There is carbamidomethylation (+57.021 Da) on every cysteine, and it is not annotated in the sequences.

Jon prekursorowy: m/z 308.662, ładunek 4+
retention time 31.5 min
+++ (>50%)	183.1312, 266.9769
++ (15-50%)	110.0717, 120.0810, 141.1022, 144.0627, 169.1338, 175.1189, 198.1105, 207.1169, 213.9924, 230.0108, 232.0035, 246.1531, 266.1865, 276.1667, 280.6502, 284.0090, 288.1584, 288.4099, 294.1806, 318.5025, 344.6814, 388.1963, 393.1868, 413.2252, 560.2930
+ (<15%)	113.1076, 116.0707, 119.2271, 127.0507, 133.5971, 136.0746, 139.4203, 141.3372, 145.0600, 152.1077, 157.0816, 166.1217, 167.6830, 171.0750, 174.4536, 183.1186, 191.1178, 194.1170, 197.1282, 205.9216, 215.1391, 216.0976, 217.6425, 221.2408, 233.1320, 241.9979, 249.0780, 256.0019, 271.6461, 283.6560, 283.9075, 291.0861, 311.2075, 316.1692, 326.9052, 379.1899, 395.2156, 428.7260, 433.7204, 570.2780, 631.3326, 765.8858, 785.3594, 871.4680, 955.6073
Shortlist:
- M(ox)LPVSGAFHTR	confident
Modified residues: oxidation on M1
Theoretical neutral mass: 1230.6179 Da
Bond coverage: 7 of 10
Protein match: Malonyl-CoA-acyl carrier protein transacylase, mitochondrial (MCAT, Q8IVS2)
Protein positions: 262-272
Taxon: Homo sapiens
Neutral mass: 1230.619 Da
Order taken from the database: M1-V4
Peak annotations: y2 276.1667, imm(F) 120.0810, y3 413.2252, imm(H) 110.0717, y4 560.2930, y1 175.1189, b3-CH4SO 294.1806, y4++ 280.6502, y3++ 207.1169, y6++ 344.6814, y7++ 388.1963, y3-H2O++ 198.1105, y5++ 316.1692, b2-CH4SO 197.1282, a2 233.1320, y5 631.3326, internal SGA 216.0976, y8-H2O++ 428.7260, y3-H2O 395.2156, y7-H2O++ 379.1899, y4-H2O++ 271.6461

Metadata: Organism(s): Homo sapiens. Proteolytic enzyme: trypsin. MS2 fragmentation method: HCD.